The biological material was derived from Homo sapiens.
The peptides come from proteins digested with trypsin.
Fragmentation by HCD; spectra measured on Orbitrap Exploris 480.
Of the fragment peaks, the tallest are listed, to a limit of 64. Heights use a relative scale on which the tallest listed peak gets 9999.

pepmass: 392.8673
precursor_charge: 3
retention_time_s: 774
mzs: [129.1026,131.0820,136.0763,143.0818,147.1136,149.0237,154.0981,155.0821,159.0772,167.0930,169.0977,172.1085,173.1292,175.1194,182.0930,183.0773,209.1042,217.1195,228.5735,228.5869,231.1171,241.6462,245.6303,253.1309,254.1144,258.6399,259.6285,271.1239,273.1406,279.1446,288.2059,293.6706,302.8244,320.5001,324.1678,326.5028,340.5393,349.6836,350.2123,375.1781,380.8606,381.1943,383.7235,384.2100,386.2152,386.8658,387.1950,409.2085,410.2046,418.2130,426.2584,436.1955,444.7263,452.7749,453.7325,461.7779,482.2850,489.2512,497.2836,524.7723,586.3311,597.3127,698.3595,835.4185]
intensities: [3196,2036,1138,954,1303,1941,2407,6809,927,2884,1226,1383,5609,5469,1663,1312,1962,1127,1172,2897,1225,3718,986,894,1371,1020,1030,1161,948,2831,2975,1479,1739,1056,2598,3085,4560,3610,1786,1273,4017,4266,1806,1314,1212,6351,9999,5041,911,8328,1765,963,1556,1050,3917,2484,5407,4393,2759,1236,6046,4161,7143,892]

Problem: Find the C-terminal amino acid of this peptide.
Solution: The residue is arginine (R).

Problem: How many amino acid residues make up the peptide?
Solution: The peptide has 10 residues.

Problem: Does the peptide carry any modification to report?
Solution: Yes. Mods: carbamidomethylation on H8.

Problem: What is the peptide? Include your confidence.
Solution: QAAAHTDH(+57.02)LR, probability 0.90

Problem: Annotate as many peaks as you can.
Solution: y1+ 175.1194; y2+ 288.2059; y3+ 482.2850; y3++ 241.6462; y4+ 597.3127; y5+ 698.3595; y5++ 349.6836; y6+ 835.4185; y6++ 418.2130; y7++ 453.7325; y7+++ 302.8244; y8++ 489.2512; y8+++ 326.5028; y9++ 524.7723; y6-H2O++ 409.2085; y7-H2O++ 444.7263; b2-H2O+ 182.0930; b2-NH3+ 183.0773; b3-H2O+ 253.1309; b3-NH3+ 254.1144; b4-H2O+ 324.1678; b5-H2O++ 231.1171; b8-H2O++ 436.1955; a2+ 172.1085; prec-H2O+++ 386.8658; prec-NH3+++ 387.1950; int(AA) 143.0818; int(AH) 209.1042